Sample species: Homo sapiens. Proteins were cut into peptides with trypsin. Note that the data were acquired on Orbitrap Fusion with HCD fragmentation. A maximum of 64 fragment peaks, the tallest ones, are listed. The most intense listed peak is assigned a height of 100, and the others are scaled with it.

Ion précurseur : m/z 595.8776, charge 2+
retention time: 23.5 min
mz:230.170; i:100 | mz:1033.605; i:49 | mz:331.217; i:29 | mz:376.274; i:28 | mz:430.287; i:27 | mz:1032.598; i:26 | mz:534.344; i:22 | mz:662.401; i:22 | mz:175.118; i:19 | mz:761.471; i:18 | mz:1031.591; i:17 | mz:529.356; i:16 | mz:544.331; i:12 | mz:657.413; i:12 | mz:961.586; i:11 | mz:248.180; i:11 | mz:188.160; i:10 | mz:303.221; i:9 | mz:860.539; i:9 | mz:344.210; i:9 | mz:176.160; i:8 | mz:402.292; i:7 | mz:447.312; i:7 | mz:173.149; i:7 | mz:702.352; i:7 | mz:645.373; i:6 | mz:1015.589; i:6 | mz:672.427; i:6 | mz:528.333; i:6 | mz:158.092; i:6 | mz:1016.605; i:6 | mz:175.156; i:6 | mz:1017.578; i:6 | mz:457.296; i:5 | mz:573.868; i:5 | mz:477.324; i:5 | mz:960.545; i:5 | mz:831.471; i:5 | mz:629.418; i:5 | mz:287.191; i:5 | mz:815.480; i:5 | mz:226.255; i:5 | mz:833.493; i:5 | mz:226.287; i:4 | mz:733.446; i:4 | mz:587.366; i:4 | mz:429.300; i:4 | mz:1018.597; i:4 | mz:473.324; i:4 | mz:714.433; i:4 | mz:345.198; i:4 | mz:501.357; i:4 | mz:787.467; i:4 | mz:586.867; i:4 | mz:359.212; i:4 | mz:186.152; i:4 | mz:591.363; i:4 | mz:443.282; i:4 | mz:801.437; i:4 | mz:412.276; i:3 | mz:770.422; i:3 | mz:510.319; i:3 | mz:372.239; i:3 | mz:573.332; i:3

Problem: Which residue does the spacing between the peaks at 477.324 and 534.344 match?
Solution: Delta = 57.020; match: glycine (G) (residue mass 57.021).

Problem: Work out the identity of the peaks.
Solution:
376.274  y1 +K[TMT6plex]
477.324  y2 +T
534.344  y3 +G
662.401  y4 +Q
761.471  y5 +V
860.539  y6 +V
331.217  b1 +[TMT6plex]-T
430.287  b2 +V
529.356  b3 +V
657.413  b4 +Q
714.433  b5 +G
815.480  b6 +T
645.373  y4-NH3
412.276  b2-H2O
303.221  a1
402.292  a2
501.357  a3
629.418  a4
586.867  p-H2O++
587.366  p-NH3++
230.170  intact tag

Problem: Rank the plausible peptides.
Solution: [TMT6plex]-TVVQGTK[TMT6plex]
Confidence: 0.99
Next best: -

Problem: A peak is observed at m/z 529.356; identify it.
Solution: Ion b3 is the peak at m/z 529.356: the first 3 residues (TVV), charge 1+.